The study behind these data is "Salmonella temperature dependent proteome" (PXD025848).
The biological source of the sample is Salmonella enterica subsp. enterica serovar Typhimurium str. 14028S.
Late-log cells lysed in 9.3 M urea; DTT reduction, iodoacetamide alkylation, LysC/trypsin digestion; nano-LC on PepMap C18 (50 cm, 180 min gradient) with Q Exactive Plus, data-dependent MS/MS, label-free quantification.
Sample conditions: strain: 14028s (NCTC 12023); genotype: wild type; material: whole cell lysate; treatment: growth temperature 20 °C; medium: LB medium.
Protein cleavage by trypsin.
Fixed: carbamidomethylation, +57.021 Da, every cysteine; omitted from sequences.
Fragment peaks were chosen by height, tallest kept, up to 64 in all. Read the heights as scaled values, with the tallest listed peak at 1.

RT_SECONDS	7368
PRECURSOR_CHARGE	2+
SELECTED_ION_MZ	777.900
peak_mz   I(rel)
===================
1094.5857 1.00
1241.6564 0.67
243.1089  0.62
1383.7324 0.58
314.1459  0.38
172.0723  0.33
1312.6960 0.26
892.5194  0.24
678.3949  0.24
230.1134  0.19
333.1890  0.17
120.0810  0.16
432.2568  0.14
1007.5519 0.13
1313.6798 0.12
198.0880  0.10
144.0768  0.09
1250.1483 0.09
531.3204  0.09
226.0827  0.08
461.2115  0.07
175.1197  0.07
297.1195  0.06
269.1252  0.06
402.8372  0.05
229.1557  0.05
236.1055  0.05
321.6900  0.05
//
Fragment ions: 120.0810 [imm(F)], 144.0768 [a1], 172.0723 [b1], 175.1197 [y1], 226.0827 [b2-NH3], 243.1089 [b2], 297.1195 [b3-NH3], 314.1459 [b3], 333.1890 [y3], 432.2568 [y4], 461.2115 [b4], 531.3204 [y5], 678.3949 [y6], 892.5194 [y8], 1007.5519 [y9], 1094.5857 [y10], 1241.6564 [y11], 1312.6960 [y12], 1383.7324 [y13]
Top candidate: (+43.01)-QAAFSDTIFVVGTR
Reliability: 0.80
Other contenders: other (prob. 0.20)